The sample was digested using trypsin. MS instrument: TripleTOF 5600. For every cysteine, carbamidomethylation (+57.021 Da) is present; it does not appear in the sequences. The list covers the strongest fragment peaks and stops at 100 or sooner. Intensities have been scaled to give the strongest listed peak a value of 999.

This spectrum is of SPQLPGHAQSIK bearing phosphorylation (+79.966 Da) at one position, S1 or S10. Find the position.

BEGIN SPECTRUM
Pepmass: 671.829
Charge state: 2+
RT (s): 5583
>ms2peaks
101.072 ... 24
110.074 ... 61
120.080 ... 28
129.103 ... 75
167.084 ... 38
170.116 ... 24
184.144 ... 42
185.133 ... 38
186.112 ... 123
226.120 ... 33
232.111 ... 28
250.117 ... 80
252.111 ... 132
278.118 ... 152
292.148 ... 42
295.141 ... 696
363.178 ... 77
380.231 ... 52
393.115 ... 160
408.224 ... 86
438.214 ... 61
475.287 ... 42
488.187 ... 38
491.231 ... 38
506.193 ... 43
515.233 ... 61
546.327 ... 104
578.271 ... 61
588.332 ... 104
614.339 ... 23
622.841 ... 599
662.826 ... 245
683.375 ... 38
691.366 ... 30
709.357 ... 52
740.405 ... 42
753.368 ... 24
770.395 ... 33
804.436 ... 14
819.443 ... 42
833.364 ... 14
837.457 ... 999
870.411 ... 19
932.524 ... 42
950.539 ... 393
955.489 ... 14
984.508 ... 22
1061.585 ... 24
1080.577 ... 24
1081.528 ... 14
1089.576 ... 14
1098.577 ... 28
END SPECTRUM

Agreement with b3 at 393.115, y8 at 837.457 and y9 at 950.539 is found for S1 but not for S10. S1 is the modified position, so the peptide reads S[Phospho]PQLPGHAQSIK.

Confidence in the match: secure, 99%
Matched peaks: 101.072 imm Q, 110.074 imm H, 129.103 y1-H2O, 167.084 b2-H3PO4, 226.120 internal-PQ, 295.141 b3-H3PO4, 363.178 internal-PGHA, 393.115 b3, 408.224 b4-H3PO4, 475.287 y4, 488.187 b4-H2O, 506.193 b4, 546.327 y5, 578.271 internal-PGHAQS, 588.332 y11^2, 622.841 prec-H3PO4^2, 662.826 prec-H2O^2, 683.375 y6, 740.405 y7, 770.395 b8-H3PO4, 819.443 y8-H2O, 837.457 y8, 932.524 y9-H2O, 950.539 y9, 1061.585 y10-NH3, 1098.577 b11-H3PO4